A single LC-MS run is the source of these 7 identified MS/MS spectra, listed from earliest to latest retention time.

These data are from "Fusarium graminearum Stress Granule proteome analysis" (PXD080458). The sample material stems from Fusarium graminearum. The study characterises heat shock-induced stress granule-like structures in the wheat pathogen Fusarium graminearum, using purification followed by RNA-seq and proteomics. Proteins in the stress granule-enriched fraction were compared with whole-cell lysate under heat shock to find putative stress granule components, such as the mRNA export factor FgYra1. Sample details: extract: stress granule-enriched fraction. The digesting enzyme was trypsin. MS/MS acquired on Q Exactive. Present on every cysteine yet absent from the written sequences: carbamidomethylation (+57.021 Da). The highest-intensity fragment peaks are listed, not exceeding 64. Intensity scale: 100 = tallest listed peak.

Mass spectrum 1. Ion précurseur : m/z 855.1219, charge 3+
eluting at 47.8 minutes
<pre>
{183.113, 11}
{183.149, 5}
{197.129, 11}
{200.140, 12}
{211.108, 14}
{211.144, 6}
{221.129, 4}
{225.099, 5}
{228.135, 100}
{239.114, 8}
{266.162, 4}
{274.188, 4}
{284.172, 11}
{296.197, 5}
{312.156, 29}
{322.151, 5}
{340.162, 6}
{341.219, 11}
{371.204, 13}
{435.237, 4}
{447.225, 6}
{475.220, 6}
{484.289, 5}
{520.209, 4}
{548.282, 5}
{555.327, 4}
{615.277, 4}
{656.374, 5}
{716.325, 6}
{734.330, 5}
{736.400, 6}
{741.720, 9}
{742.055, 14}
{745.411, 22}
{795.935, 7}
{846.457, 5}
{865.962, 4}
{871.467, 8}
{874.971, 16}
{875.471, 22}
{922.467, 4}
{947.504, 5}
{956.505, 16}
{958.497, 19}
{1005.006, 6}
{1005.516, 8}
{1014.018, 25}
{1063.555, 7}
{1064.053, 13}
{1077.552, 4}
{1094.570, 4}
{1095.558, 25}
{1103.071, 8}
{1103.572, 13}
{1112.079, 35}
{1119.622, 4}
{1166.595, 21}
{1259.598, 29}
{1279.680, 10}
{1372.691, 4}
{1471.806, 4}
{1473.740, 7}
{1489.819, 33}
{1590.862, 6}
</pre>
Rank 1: LNLPVDYGTTPLLAHSSQTALSHK (prob. 0.99)
Labelled peaks: 183.149 (internal LP-CO), 197.129 (internal PV), 200.140 (a(2)), 211.108 (b(2)-NH3), 211.144 (internal LP), 225.099 (internal HS), 228.135 (b(2)), 266.162 (y(2)-H2O), 284.172 (y(2)), 312.156 (internal PVD), 341.219 (b(3)), 371.204 (y(3)), 475.220 (internal PVDY), 484.289 (y(4)), 548.282 (y(10)++), 555.327 (y(5)), 656.374 (y(6)), 736.400 (y(14)-H2O++), 741.720 (y(21)+++), 742.055 (y(21)+++ M+1), 745.411 (y(14)++), 795.935 (y(15)++), 846.457 (y(16)++), 865.962 (y(17)-H2O++), 871.467 (y(8)), 874.971 (y(17)++), 875.471 (y(17)++ M+1), 947.504 (y(18)-H2O++), 956.505 (y(18)++), 958.497 (y(9)), 1014.018 (y(19)++), 1063.555 (y(20)++), 1064.053 (y(20)++ M+1), 1077.552 (y(10)-H2O), 1095.558 (y(10)), 1103.071 (y(21)-H2O++), 1103.572 (y(21)-NH3++), 1112.079 (y(21)++), 1166.595 (y(11)), 1279.680 (y(12)), 1471.806 (y(14)-H2O), 1489.819 (y(14)), 1590.862 (y(15))

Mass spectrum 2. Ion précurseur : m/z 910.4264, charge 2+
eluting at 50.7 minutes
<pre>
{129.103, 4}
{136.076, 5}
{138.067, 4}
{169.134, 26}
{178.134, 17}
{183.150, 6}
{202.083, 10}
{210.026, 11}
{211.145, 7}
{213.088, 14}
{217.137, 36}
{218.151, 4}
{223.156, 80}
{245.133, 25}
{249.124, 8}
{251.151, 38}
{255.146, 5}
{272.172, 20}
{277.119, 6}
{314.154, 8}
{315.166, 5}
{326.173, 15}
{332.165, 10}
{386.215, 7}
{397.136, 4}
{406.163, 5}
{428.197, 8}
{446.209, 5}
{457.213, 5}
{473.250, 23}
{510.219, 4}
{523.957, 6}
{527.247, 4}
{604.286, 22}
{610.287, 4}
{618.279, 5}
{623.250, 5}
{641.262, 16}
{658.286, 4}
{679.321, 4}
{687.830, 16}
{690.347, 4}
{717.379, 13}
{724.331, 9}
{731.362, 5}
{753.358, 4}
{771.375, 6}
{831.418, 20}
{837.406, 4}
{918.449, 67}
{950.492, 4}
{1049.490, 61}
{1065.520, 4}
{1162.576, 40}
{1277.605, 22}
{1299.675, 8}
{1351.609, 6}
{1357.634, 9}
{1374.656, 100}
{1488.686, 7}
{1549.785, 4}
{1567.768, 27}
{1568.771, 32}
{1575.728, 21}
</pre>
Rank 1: LMSNPDLMSNLMSNPR (prob. 0.99)
Labelled peaks: 202.083 (internal SN), 213.088 (internal PD), 217.137 (a(2)), 245.133 (b(2)), 255.146 (y(2)-NH3), 272.172 (y(2)), 314.154 (b(3)-H2O), 315.166 (internal SNL), 326.173 (internal PDL), 332.165 (b(3)), 386.215 (y(3)), 428.197 (b(4)-H2O), 446.209 (b(4)), 457.213 (internal PDLM), 473.250 (y(4)), 604.286 (y(5)), 641.262 (b(6)-NH3), 658.286 (b(6)), 679.321 (y(12)-NH3++), 687.830 (y(12)++), 717.379 (y(6)), 753.358 (b(7)-H2O), 771.375 (b(7)), 831.418 (y(7)), 918.449 (y(8)), 1049.490 (y(9)), 1162.576 (y(10)), 1277.605 (y(11)), 1357.634 (y(12)-NH3), 1374.656 (y(12)), 1488.686 (y(13)), 1575.728 (y(14))
Probable co-eluting peptide: HIPLYEDLLNNYDAK, 2+, precursor 909.46. Ions: 218.151 (y(2)), 251.151 (b(2)), 610.287 (y(5)), 724.331 (y(6)), 950.492 (y(8)), 1065.520 (y(9)), 1567.768 (y(13))

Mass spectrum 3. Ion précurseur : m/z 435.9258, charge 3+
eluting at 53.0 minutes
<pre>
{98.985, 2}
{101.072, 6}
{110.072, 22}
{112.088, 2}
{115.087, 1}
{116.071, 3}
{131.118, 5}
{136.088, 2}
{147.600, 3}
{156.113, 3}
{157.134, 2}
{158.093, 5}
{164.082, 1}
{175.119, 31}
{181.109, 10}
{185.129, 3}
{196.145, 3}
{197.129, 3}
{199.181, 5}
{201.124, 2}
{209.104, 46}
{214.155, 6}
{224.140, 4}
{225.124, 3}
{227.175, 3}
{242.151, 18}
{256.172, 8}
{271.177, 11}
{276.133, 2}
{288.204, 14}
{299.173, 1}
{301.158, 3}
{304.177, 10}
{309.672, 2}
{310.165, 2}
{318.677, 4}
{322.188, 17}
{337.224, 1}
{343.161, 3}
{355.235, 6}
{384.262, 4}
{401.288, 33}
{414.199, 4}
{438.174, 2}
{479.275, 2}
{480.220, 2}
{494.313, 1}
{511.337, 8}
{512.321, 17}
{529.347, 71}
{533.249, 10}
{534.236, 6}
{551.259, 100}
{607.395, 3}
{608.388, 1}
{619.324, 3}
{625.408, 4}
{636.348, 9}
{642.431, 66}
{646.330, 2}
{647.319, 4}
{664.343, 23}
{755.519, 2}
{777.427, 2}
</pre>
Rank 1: HAINDILQIIR (prob. 0.99)
Labelled peaks: 101.072 (Imm-Q), 110.072 (Imm-H), 112.088 (Imm-R-NH3), 157.134 (internal AI-CO), 158.093 (y(1)-NH3), 175.119 (y(1)), 181.109 (a(2)), 185.129 (internal AI), 199.181 (internal IL-CO), 209.104 (b(2)), 214.155 (internal LQ-CO), 227.175 (internal IL), 242.151 (internal LQ), 271.177 (y(2)-NH3), 276.133 (b(5)++), 288.204 (y(2)), 299.173 (internal AIN), 304.177 (b(3)-H2O), 322.188 (b(3)), 343.161 (internal IND), 355.235 (internal ILQ), 384.262 (y(3)-NH3), 401.288 (y(3)), 414.199 (internal AIND), 511.337 (y(4)-H2O), 512.321 (y(4)-NH3), 529.347 (y(4)), 533.249 (b(5)-H2O), 534.236 (b(5)-NH3), 551.259 (b(5)), 625.408 (y(5)-NH3), 636.348 (a(6)), 642.431 (y(5)), 646.330 (b(6)-H2O), 647.319 (b(6)-NH3), 664.343 (b(6)), 755.519 (y(6)), 777.427 (b(7))

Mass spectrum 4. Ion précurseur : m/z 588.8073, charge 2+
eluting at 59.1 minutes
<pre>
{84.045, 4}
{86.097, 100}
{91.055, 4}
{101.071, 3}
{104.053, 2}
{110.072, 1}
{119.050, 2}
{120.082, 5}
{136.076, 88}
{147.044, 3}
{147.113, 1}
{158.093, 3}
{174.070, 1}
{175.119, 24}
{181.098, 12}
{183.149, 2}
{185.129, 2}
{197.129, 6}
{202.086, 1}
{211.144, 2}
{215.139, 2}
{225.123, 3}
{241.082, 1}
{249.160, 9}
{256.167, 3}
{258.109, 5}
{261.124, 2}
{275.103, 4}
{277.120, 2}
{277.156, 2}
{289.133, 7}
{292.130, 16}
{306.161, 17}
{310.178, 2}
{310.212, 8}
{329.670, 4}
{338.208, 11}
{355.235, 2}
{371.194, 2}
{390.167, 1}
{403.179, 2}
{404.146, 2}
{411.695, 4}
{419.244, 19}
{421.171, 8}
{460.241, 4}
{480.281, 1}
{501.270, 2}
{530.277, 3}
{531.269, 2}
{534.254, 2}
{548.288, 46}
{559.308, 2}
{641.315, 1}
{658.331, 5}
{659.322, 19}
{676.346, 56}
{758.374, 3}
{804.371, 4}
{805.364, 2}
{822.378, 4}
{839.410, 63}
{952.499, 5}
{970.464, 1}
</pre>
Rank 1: [-17.0265]-QLIYQEIMR (prob. 0.99)
Labelled peaks: 84.045 (a(1)), 86.097 (Imm-L/I), 101.071 (Imm-Q), 104.053 (Imm-M), 136.076 (Imm-Y), 158.093 (y(1)-NH3), 175.119 (y(1)), 197.129 (a(2)), 225.123 (b(2)), 249.160 (internal IY-CO), 258.109 (internal QE), 277.156 (internal IY), 289.133 (y(2)-NH3), 292.130 (internal YQ), 306.161 (y(2)), 310.212 (a(3)), 329.670 (y(5)-H2O++), 338.208 (b(3)), 371.194 (internal QEI), 411.695 (y(6)-NH3++), 419.244 (y(3)), 421.171 (internal YQE), 501.270 (b(4)), 530.277 (y(4)-H2O), 534.254 (internal IYQE), 548.288 (y(4)), 658.331 (y(5)-H2O), 659.322 (y(5)-NH3), 676.346 (y(5)), 758.374 (b(6)), 822.378 (y(6)-NH3), 839.410 (y(6)), 952.499 (y(7))

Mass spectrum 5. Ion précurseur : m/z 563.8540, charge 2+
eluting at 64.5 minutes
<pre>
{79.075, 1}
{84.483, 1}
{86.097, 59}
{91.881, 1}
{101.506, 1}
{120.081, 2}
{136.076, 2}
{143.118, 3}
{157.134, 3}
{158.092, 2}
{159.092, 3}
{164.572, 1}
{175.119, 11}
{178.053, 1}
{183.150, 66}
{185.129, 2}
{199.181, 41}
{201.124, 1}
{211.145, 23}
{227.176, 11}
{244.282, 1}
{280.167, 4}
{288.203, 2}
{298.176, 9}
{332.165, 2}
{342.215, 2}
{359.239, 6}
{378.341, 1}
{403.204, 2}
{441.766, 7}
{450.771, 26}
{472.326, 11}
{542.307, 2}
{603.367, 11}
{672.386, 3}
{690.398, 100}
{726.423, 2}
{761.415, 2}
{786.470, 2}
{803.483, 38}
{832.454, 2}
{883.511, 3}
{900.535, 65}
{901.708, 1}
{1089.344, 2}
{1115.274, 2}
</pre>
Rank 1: LLPLSMLALR (prob. 0.99)
Labelled peaks: 86.097 (Imm-L/I), 157.134 (internal LA-CO), 158.092 (y(1)-NH3), 175.119 (y(1)), 183.150 (internal LP-CO), 185.129 (internal LA), 199.181 (a(2)), 201.124 (internal LS), 211.145 (internal LP), 227.176 (b(2)), 280.167 (internal PLS-H2O), 288.203 (y(2)), 298.176 (internal PLS), 332.165 (internal LSM), 342.215 (y(3)-NH3), 359.239 (y(3)), 403.204 (internal SMLA), 441.766 (y(8)-H2O++), 450.771 (y(8)++), 472.326 (y(4)), 603.367 (y(5)), 672.386 (y(6)-H2O), 690.398 (y(6)), 803.483 (y(7)), 883.511 (y(8)-NH3), 900.535 (y(8))

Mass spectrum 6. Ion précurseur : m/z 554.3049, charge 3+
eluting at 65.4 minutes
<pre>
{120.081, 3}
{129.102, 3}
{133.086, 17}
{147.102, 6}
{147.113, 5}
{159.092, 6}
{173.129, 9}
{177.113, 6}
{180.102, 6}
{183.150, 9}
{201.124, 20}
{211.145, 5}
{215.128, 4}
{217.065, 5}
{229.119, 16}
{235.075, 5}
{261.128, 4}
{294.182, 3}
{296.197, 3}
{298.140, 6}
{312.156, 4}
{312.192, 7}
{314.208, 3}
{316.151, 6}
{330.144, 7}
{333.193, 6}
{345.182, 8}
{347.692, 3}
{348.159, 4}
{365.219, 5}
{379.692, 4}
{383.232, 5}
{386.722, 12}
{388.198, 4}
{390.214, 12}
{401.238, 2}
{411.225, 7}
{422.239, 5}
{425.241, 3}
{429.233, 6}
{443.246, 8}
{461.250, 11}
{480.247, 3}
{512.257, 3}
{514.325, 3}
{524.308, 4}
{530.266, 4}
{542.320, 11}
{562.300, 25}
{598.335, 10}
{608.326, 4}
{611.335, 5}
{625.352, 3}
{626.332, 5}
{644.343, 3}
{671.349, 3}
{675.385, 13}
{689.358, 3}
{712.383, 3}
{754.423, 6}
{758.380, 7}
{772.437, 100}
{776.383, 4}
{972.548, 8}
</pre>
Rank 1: VESILM[+15.9949]SLPLTAGWK (prob. 0.99)
Labelled peaks: 129.102 (y(1)-H2O), 147.113 (y(1)), 159.092 (Imm-W), 183.150 (internal LP-CO), 201.124 (a(2)), 211.145 (internal LP), 217.065 (internal M[+15.9949]S-H2O), 229.119 (b(2)), 235.075 (internal M[+15.9949]S), 261.128 (internal LM[+15.9949]), 294.182 (internal PLT-H2O), 296.197 (internal SIL-H2O), 298.140 (b(3)-H2O), 312.192 (internal PLT), 314.208 (internal SIL), 316.151 (b(3)), 333.193 (y(2)), 348.159 (internal LM[+15.9949]S), 383.232 (internal PLTA), 386.722 (y(7)++), 390.214 (y(3)), 401.238 (a(4)), 411.225 (b(4)-H2O), 429.233 (b(4)), 461.250 (y(4)), 514.325 (a(5)), 524.308 (b(5)-H2O), 542.320 (b(5)), 562.300 (y(5)), 608.326 (y(11)-NH3++), 625.352 (b(6)-CH4SO), 626.332 (internal PLTAGW), 671.349 (b(6)-H2O), 675.385 (y(6)), 689.358 (b(6)), 754.423 (y(7)-H2O), 758.380 (b(7)-H2O), 772.437 (y(7)), 776.383 (b(7)), 972.548 (y(9))

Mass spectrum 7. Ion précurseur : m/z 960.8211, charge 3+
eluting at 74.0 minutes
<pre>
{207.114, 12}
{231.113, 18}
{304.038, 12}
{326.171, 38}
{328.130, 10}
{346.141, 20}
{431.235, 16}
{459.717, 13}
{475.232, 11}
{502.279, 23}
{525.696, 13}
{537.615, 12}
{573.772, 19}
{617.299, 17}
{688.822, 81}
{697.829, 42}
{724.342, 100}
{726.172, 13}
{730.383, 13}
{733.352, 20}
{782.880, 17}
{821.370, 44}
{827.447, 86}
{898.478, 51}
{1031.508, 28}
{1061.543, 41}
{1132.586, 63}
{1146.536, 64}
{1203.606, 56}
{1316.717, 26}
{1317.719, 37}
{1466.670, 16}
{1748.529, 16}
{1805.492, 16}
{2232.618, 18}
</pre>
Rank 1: VPAPDPEDPLDFTAVIAAYAPIDAHFK (prob. 0.90); else PVAPDPEDPLDFTAVIAAYAPIDAHFK (prob. 0.10)
The order of two neighbouring residues is in doubt.
Labelled peaks for the first candidate: 326.171 (internal DPL), 431.235 (y(3)), 502.279 (y(4)), 617.299 (y(5)), 730.383 (y(6)), 821.370 (b(8)), 827.447 (y(7)), 898.478 (y(8)), 1031.508 (b(10)), 1061.543 (y(9)), 1132.586 (y(10)), 1146.536 (b(11)), 1203.606 (y(11)), 1316.717 (y(12)), 1317.719 (y(12) M+1)